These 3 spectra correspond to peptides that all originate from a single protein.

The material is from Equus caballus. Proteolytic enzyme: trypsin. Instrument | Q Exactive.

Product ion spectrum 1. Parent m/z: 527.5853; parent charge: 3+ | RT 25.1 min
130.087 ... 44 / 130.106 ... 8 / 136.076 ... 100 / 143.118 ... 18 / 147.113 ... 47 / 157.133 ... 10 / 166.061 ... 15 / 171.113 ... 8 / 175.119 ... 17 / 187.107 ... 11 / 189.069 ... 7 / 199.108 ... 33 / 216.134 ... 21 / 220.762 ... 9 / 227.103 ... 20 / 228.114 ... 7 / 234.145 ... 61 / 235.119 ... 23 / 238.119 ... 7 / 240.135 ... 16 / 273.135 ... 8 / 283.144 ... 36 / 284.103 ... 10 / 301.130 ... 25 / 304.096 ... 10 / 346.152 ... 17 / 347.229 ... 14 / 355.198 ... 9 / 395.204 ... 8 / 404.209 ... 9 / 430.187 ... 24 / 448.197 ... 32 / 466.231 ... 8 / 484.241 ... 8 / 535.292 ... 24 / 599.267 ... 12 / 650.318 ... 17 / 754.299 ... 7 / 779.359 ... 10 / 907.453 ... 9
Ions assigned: 136.076 is imm. Y, 234.145 is y2, 147.113 is y1, 130.087 is y1-NH3, 283.144 is a2, 199.108 is internal PE-CO, 448.197 is b3, 301.130 is internal YH, 430.187 is b3-H2O, 535.292 is y5, 235.119 is internal HP, 216.134 is y2-H2O, 227.103 is internal PE, 650.318 is y6, 347.229 is y3, 599.267 is internal PEKED, 304.096 is internal DGM, 779.359 is y7, 907.453 is y8, 355.198 is internal PEK, 273.135 is internal YH-CO, 484.241 is internal PEKE, 189.069 is internal GM
ID: FYHPEKEDGMLSK - firm, 99%

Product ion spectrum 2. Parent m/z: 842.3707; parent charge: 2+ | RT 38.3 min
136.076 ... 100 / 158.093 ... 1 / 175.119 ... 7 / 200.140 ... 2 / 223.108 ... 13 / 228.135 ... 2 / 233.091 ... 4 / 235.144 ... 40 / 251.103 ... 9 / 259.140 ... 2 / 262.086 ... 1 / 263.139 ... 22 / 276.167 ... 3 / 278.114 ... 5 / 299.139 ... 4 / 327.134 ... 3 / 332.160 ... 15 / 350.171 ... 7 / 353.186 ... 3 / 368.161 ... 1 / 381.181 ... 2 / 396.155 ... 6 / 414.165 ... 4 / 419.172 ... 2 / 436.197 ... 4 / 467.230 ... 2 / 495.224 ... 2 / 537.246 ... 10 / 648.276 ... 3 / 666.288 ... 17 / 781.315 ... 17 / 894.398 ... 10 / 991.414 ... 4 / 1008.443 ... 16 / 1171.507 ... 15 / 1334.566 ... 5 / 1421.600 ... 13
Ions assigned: 136.076 is imm. Y, 235.144 is a2, 263.139 is b2, 666.288 is y5, 781.315 is y6, 1008.443 is y8, 1171.507 is y9, 332.160 is b3-H2O, 223.108 is internal YS-CO, 1421.600 is y11, 537.246 is y4, 894.398 is y7, 251.103 is internal YS, 175.119 is y1, 350.171 is b3, 396.155 is internal YSY-H2O, 278.114 is internal YN, 1334.566 is y10, 299.139 is internal YY-CO, 414.165 is internal YSY, 436.197 is y3, 991.414 is y8-NH3, 233.091 is internal YS-H2O, 327.134 is internal YY, 276.167 is y2, 648.276 is y5-H2O, 200.140 is internal NL-CO, 259.140 is y2-NH3, 495.224 is b4-H2O, 419.172 is y3-NH3, 228.135 is internal NL, 158.093 is y1-NH3, 262.086 is internal TC[+57.0215]
ID: VYSYYNLDETC[+57.0215]TR - firm, 99%

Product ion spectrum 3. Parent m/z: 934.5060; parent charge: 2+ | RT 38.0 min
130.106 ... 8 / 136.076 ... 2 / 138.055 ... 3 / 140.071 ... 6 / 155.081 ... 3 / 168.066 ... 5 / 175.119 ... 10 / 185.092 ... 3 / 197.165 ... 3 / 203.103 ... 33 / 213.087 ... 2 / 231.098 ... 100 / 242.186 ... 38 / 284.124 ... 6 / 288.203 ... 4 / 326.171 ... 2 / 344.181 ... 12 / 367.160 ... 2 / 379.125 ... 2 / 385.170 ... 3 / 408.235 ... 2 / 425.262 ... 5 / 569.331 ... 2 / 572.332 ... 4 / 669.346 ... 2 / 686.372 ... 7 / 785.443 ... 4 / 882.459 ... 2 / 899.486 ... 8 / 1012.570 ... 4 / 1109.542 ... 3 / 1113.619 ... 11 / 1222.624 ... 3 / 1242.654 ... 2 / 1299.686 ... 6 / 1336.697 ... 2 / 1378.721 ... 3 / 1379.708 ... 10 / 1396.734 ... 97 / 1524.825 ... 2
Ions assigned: 231.098 is b2, 1396.734 is y12, 242.186 is internal LK, 203.103 is a2, 344.181 is b3, 1113.619 is y9, 1379.708 is y12-NH3, 175.119 is y1, 899.486 is y7, 686.372 is y5, 1299.686 is y11, 284.124 is internal PGE, 425.262 is y3, 572.332 is y4, 1012.570 is y8, 288.203 is y2, 785.443 is y6, 385.170 is internal PGET, 155.081 is internal PG, 1378.721 is y12-H2O, 1242.654 is y10, 1524.825 is y13, 669.346 is y5-NH3, 569.331 is b5, 408.235 is y3-NH3, 326.171 is b3-H2O, 882.459 is y7-NH3, 213.087 is b2-H2O
ID: TELKPGETLNVNFHLR - firm, 99%

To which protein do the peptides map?
Complement C3 (C3, A0A9L0RG95).